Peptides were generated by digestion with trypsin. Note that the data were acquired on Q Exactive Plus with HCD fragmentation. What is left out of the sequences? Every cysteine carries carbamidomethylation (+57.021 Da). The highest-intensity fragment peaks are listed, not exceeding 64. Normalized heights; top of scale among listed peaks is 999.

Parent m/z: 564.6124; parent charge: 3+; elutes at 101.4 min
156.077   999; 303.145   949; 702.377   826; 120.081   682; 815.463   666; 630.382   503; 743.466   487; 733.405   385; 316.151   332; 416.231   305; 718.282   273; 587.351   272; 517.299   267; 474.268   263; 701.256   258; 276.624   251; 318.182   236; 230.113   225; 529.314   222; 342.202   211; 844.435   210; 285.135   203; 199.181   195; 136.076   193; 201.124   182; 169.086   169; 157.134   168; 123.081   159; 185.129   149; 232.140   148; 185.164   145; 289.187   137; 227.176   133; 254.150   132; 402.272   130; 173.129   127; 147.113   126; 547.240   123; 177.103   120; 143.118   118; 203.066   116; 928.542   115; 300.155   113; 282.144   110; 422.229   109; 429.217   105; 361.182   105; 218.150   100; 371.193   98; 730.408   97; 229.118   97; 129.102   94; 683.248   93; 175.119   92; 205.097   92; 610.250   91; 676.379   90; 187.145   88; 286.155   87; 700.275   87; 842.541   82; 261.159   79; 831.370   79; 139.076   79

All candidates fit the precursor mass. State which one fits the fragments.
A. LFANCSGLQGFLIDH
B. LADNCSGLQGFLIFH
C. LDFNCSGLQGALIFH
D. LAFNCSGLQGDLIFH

LADNCSGLQGFLIFH, candidate B. Looking at matched b and y ions, we get 2 for A, 10 for B, 5 for C and 5 for D.

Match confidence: near certain
Peaks accounted for:
120.081 → imm(F)
156.077 → y(1)
157.134 → a(2)
185.129 → b(2)
282.144 → b(3)-H2O
285.135 → y(2)-H2O
300.155 → b(3)
303.145 → y(2)
318.182 → internal-GFL
416.231 → y(3)
529.314 → y(4)
676.379 → y(5)
700.275 → b(7)-H2O
701.256 → b(7)-NH3
718.282 → b(7)
733.405 → y(6)
831.370 → b(8)
844.435 → y(7)-NH3